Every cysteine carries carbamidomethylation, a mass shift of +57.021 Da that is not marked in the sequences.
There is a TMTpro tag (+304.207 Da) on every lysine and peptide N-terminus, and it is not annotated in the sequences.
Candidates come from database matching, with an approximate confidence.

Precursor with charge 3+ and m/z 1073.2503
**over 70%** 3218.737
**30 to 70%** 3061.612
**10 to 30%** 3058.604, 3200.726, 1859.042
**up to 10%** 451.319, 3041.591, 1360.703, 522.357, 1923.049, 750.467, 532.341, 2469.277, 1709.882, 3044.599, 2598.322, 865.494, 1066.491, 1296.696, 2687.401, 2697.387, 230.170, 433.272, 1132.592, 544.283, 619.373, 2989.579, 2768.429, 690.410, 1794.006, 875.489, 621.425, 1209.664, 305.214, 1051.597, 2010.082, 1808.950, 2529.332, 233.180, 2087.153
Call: GAVSAGQQELDKESGTSVDEVAK 0.99
Chemical formula: C118[13C]21H232N30[15N]6O49 | Theoretical neutral mass: 3216.7296 Da | Error: -0.1 ppm | Explained intensity: 25% | Cleavages seen: 15 of 22 | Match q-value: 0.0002 | Order not shown by the fragments: G1-A2, G6-Q7, Q8-E9, L10-D11, K12-E13, G15-T16, S17-V18
Peak annotations:
- y1, 451.32
- y2, 522.36
- y3, 621.43
- y4, 750.47
- y5, 865.49
- y7, 1051.60
- y9, 1209.66
- y10, 1296.70
- b2, 433.27
- b3, 532.34
- b4, 619.37
- b5, 690.41
- b7, 875.49
- b9, 1132.59
- b11, 1360.70
- y21-NH3, 2768.43
- tag ion, 305.21

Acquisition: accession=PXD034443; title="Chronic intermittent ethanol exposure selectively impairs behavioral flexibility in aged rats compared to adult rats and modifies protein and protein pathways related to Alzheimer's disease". The biological source of the sample is Rattus norvegicus. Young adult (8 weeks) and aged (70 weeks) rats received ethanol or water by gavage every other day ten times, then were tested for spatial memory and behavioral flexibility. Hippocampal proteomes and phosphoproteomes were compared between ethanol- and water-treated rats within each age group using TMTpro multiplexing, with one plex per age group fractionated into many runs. Experimental condition: material: hippocampus; time: aged (70 weeks old at start); tmt mix: ethanol gavage and water gavage rats; fraction: 17. Peptides were generated by digestion with trypsin. The measurements were made on Q Exactive HF.